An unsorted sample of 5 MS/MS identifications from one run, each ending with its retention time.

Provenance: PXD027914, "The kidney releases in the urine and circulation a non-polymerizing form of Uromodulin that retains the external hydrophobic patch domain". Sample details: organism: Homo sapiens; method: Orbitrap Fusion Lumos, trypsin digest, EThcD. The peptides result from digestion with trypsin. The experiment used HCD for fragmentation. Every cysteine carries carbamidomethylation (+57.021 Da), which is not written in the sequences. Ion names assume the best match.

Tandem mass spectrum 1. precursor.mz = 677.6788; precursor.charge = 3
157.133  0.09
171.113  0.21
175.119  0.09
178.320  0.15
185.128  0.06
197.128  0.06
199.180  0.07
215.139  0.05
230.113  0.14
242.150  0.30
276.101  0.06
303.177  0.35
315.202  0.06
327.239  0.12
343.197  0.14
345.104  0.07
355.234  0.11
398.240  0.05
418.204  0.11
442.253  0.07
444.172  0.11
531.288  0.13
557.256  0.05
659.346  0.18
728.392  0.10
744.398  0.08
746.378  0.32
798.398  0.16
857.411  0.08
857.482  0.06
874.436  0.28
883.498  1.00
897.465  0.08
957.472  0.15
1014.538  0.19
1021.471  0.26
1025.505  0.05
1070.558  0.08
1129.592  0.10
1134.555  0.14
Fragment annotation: 157.133 -> AI-CO internal, 171.113 -> b2, 175.119 -> y1, 185.128 -> AI internal, 242.150 -> b3, 276.101 -> M[+15.9949]Q internal, 303.177 -> y2, 327.239 -> a4, 345.104 -> DND internal, 355.234 -> b4, 418.204 -> y3, 444.172 -> VDND internal, 531.288 -> y4, 659.346 -> y5, 746.378 -> y6, 798.398 -> b8, 857.411 -> y7-NH3, 874.436 -> y7, 897.465 -> b9, 957.472 -> y17-H2O(2+), 1021.471 -> y8, 1070.558 -> y9-CH4SO, 1134.555 -> y9
Proposed sequence: VAAIVDNDVIM[+15.9949]QSQLDQR
Confidence: 99%
RT: 84.0 min

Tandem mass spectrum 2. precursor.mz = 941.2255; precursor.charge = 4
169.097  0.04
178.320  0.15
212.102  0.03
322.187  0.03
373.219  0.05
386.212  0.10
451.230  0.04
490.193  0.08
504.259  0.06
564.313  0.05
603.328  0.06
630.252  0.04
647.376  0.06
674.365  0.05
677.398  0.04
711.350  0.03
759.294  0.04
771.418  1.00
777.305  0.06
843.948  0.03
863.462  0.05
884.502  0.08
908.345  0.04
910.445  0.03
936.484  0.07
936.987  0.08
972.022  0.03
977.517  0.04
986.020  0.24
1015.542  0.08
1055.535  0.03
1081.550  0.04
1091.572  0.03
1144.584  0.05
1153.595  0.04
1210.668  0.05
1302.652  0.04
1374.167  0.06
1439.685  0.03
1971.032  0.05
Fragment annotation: 169.097 -> PA internal, 212.102 -> PN internal, 322.187 -> b3, 373.219 -> y3, 386.212 -> y7(2+), 451.230 -> b4, 490.193 -> PNYD internal, 504.259 -> y4, 564.313 -> b5, 603.328 -> y5, 674.365 -> y6, 677.398 -> b6, 771.418 -> y7, 863.462 -> b8, 884.502 -> y8, 936.484 -> b16(2+), 936.987 -> b16(2+) iso1, 986.020 -> b17(2+), 1015.542 -> y9, 1091.572 -> b19(2+), 1144.584 -> y10, 1302.652 -> y12, 1374.167 -> b24(2+), 1439.685 -> b25(2+), 1971.032 -> b17
Proposed sequence: LAHELLADLHKETVDWVPNYDGTEMIPAVMPTR
Confidence: 99%
RT: 142.8 min

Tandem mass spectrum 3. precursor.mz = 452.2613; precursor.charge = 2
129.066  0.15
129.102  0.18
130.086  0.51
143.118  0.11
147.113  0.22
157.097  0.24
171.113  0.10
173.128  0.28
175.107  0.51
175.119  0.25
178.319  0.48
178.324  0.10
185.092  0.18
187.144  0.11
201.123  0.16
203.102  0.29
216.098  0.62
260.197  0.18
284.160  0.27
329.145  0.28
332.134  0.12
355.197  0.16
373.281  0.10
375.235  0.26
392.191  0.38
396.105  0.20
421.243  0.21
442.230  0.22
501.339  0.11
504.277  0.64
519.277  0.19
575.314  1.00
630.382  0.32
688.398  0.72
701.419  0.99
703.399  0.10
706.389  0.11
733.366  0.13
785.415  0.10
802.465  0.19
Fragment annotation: 129.102 -> y1-H2O, 130.086 -> y1-NH3, 147.113 -> y1, 175.107 -> a2, 185.092 -> b2-H2O, 203.102 -> b2, 260.197 -> y2, 329.145 -> AEQ internal, 373.281 -> y3, 442.230 -> AEQL internal, 501.339 -> y4, 630.382 -> y5, 701.419 -> y6, 802.465 -> y7
Proposed sequence: TTAEQLLK
Confidence: 99%
Looks chimeric with: TNLAESLR (2+, m/z 452.25): 175.119 -> y1, 216.098 -> b2, 375.235 -> y3, 504.277 -> y4, 575.314 -> y5, 688.398 -> y6
RT: 30.1 min

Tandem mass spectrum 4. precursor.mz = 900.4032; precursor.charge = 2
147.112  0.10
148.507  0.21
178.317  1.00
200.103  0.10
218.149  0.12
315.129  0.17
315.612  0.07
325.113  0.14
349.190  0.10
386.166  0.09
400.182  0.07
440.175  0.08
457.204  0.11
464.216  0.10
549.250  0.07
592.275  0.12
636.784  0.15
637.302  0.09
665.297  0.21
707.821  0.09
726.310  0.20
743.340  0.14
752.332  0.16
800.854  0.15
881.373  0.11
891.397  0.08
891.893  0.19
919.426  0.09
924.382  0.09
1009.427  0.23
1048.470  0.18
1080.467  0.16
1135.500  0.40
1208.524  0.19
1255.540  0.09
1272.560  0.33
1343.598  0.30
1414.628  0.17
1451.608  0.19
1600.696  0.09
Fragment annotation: 147.112 -> y1, 200.103 -> b2, 218.149 -> y2, 315.129 -> b3, 349.190 -> y3, 386.166 -> b4, 440.175 -> b5-NH3, 457.204 -> b5, 464.216 -> y4, 592.275 -> y5, 636.784 -> y11(2+), 637.302 -> a7, 665.297 -> b7, 707.821 -> y13(2+), 726.310 -> b14(2+), 743.340 -> y14(2+), 752.332 -> b8, 800.854 -> y15(2+), 881.373 -> b9, 891.397 -> parent-H2O(2+), 891.893 -> parent-NH3(2+), 919.426 -> y8, 1009.427 -> b10, 1048.470 -> y9, 1080.467 -> b11, 1135.500 -> y10, 1208.524 -> b12, 1255.540 -> y11-NH3, 1272.560 -> y11, 1343.598 -> y12, 1414.628 -> y13, 1451.608 -> b14, 1600.696 -> y15
Proposed sequence: AQDAAAHSEQAQQDMAK
Confidence: 99%
RT: 12.4 min

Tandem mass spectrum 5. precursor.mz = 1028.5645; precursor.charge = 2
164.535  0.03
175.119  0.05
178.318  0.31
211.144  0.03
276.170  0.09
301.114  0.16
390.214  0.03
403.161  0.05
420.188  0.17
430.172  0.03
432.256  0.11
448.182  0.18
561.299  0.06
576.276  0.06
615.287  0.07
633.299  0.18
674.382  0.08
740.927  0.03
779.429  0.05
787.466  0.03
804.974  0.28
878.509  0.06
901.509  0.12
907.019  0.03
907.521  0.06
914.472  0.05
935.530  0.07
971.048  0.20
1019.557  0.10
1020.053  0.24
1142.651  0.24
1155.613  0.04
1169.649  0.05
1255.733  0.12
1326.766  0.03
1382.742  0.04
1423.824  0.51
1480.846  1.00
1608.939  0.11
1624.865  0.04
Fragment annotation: 175.119 -> y1, 276.170 -> FK internal, 301.114 -> b4, 390.214 -> GGFK internal, 420.188 -> a5, 430.172 -> b5-H2O, 432.256 -> y4, 448.182 -> b5, 561.299 -> y5, 576.276 -> b6, 615.287 -> b7-H2O, 633.299 -> b7, 674.382 -> y6, 740.927 -> y14(2+), 787.466 -> y7, 804.974 -> y15(2+), 878.509 -> y16(2+), 901.509 -> y8, 907.019 -> y17(2+), 907.521 -> y17(2+) iso1, 914.472 -> b10, 935.530 -> y18(2+), 971.048 -> y19(2+), 1019.557 -> parent-H2O(2+), 1020.053 -> parent-NH3(2+), 1142.651 -> y10, 1155.613 -> b12, 1255.733 -> y11, 1326.766 -> y12, 1382.742 -> b14, 1423.824 -> y13, 1480.846 -> y14, 1608.939 -> y15, 1624.865 -> b16
Proposed sequence: DAGGFKGPALLQNILESGLR
Confidence: 99%
RT: 151.4 min